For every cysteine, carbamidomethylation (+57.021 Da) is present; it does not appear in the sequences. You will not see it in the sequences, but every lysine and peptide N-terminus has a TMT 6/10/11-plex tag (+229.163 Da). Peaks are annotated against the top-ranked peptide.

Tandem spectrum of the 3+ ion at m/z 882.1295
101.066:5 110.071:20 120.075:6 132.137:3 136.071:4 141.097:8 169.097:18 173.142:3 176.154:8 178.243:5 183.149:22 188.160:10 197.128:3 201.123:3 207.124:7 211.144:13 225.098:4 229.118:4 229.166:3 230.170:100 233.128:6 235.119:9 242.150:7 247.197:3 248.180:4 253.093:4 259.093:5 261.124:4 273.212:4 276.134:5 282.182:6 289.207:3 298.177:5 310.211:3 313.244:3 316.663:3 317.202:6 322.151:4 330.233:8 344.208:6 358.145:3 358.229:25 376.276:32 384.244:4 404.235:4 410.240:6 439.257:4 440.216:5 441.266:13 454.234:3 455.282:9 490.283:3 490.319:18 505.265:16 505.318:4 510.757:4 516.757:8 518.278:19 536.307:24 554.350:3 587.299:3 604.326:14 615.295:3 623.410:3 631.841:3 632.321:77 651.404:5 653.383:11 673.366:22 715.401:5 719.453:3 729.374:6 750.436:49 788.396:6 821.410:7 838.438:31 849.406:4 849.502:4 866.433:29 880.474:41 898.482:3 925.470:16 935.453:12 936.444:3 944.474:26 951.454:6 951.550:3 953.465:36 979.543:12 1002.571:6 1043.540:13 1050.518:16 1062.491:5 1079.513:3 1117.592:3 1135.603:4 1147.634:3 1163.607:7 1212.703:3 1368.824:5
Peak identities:
110.071 H immonium
230.170 tag ion
289.207 a1
298.177 SPI internal
310.211 PIV internal
317.202 b1
322.151 PHS internal
376.276 y1
404.235 b2
439.257 PIVE internal
490.283 a3
490.319 y2
516.757 b8-H2O++
518.278 b3
604.326 a4
615.295 b4-NH3
631.841 b10++
632.321 b4
653.383 y3
729.374 b5
750.436 y4
838.438 a6
849.406 b6-NH3
849.502 y5
866.433 b6
925.470 a7
935.453 b7-H2O
936.444 b7-NH3
953.465 b7
1050.518 b8
1135.603 a9
1163.607 b9
Candidates, best first:
1. SSNNPHSPIVEEFQVPYNK: confident, 99%
Intensity explained: 52%
Bond coverage: 15 of 18
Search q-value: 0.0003
From protein: Complement C1s subcomponent (C1S, P09871)
Position in protein: 87-105

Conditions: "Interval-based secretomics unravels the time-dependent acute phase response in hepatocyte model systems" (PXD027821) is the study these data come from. The sample comes from Homo sapiens. The sample: material: secretome (cell culture supernatant). The enzyme used for digestion was trypsin. Spectrometer: Q Exactive.